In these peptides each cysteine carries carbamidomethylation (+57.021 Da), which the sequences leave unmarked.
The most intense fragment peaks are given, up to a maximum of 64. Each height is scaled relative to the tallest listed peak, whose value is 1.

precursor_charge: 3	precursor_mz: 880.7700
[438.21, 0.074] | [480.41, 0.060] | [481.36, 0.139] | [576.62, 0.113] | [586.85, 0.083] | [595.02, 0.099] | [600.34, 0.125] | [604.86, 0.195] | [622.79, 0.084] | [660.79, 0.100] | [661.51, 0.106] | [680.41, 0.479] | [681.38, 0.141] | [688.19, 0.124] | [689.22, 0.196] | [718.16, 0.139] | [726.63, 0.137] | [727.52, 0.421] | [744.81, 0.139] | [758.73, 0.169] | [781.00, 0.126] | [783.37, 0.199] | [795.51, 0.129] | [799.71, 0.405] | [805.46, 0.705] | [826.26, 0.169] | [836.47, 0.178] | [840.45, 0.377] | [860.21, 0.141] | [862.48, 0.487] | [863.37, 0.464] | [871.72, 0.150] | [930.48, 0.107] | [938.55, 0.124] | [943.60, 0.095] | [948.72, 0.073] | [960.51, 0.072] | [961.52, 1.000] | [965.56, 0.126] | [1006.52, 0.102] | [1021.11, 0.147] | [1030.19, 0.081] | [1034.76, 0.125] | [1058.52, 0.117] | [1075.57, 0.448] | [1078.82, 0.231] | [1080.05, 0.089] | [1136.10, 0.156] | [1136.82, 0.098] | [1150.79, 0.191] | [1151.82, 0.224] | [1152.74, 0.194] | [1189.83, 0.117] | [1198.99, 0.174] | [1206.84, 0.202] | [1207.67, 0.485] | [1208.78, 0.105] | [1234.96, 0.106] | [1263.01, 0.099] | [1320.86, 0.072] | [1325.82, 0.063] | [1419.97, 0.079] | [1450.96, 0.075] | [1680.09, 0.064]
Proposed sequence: IIPSDK[Label:13C(6)15N(2)]VSSVSIAEMNPTYDADNR[Label:13C(6)15N(4)]
Reliability: good, 90%
Modified residues: a heavy SILAC label on K6 and a heavy SILAC label on R24 | Elemental formula: C99[13C]12H180N24[15N]6O41S | Bonds covered: 8 of 23 | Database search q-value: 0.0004 | Protein's organism: Staphylococcus aureus | Precursor neutral mass: 2639.288 Da
Peaks accounted for:
m/z 961.52: y8
m/z 805.46: y22+++
m/z 1207.67: y22++
m/z 1075.57: y9
m/z 840.45: b16++
m/z 1078.82: b20++
m/z 783.37: b15++
m/z 1021.11: b19++
m/z 481.36: y8++
m/z 718.16: b14++
m/z 1034.76: b10
m/z 600.34: y5
m/z 1234.96: b12
m/z 1680.09: b16

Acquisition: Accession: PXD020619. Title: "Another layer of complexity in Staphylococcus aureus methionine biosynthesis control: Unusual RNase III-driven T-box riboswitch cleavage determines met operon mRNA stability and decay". Organism(s): Staphylococcus aureus subsp. aureus str. Newman. The study examines how a T-box riboswitch and RNase III/RNase J-mediated RNA decay control the methionine biosynthesis operon metICFE-mdh in Staphylococcus aureus. For proteomics, bacteria grown in chemically defined medium without methionine were given methionine and sampled over time, both for label-free protein quantification and for protein half-life determination by a SILAC-style heavy/light arginine and lysine medium switch. Sample details: strain: Newman; material: cells; medium: chemically defined medium without methionine; treatment: methionine addition after methionine deprivation; dose: 10 mM methionine. enzyme=trypsin. Expect fragment mass errors of up to 0.5 m/z.